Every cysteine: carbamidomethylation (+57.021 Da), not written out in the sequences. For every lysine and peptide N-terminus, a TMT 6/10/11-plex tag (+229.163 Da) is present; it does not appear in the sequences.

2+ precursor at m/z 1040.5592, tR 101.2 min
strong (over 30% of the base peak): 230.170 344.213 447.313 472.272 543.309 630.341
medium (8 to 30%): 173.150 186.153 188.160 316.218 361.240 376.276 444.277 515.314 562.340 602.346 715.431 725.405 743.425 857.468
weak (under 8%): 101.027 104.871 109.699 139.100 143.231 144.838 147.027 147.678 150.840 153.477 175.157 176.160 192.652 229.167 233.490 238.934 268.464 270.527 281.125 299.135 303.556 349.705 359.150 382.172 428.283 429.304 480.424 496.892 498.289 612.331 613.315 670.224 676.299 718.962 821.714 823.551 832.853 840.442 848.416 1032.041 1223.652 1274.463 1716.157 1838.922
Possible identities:
* NQASLNPSNTVYDAK [99%]
Elemental formula: C84[13C]8H148N22[15N]2O30 | Calculated mass: 2079.1002 Da | Mass error: +1.7 ppm | Intensity explained: 80% | Measured neutral mass: 2079.104 Da | Order taken from the database: P7-V11
Peak identities:
447.313: y2+
230.170: tag ion
472.272: b2+
630.341: b4+
344.213: b1+
543.309: b3+
857.468: b6+
376.276: y1+
316.218: a1+
444.277: a2+
515.314: a3+
725.405: y4+
743.425: b5+
562.340: y3+
715.431: a5+
602.346: a4+
612.331: y9++
1223.652: y9+
840.442: b6-NH3+
299.135: NPS internal
1032.041: p-NH3++
281.125: NPS-H2O internal
613.315: b4-NH3+
429.304: y2-H2O+

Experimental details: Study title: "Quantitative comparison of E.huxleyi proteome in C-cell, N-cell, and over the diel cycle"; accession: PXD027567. The sample is from Emiliania huxleyi. Quantitative TMT proteomics of whole-cell Emiliania huxleyi proteome over a 24 hour light/dark cycle, and comparing calcifying C-cells with non-calcifying N-cells. The design samples time points across the diel cycle. Proteolysis was carried out with trypsin. Spectra were recorded on Q Exactive HF using HCD fragmentation.